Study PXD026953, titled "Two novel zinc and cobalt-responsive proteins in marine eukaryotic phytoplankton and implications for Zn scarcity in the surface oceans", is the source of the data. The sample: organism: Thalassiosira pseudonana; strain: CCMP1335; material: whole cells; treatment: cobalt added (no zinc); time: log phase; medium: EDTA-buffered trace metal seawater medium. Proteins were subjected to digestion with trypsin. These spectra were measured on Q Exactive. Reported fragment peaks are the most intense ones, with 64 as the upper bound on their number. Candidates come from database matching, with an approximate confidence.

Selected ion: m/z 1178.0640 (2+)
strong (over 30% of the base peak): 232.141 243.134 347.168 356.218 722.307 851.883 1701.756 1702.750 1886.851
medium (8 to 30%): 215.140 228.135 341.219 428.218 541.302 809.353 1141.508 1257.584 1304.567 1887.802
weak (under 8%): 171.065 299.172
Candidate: EILINAPGGSVYNFASPYDN[Deamidated]GR
Match probability: 90%
Alternative assignments: nothing close
Theoretical neutral mass: 2354.1179 Da
Intensity explained: 84%
From protein: Chitin-binding type-1 domain-containing protein (THAPS_12594, B5YLV4)
Residues: 237-258
Measured neutral mass: 2354.113 Da
Stretches of unproven order: E1-I2, N5-A6, P7-V11, N13-A15, P17-D19, G21-R22
Fragment ions: 1702.75 is y(16) isotope | 232.14 is y(2) | 1701.76 is y(16) | 243.13 is b(2) | 347.17 is y(3) | 356.22 is b(3) | 722.31 is y(6) | 1886.85 is y(18) | 215.14 is a(2) | 1304.57 is y(11) | 809.35 is y(7) | 1141.51 is y(10) | 341.22 is LIN internal | 228.14 is IN internal | 299.17 is INA internal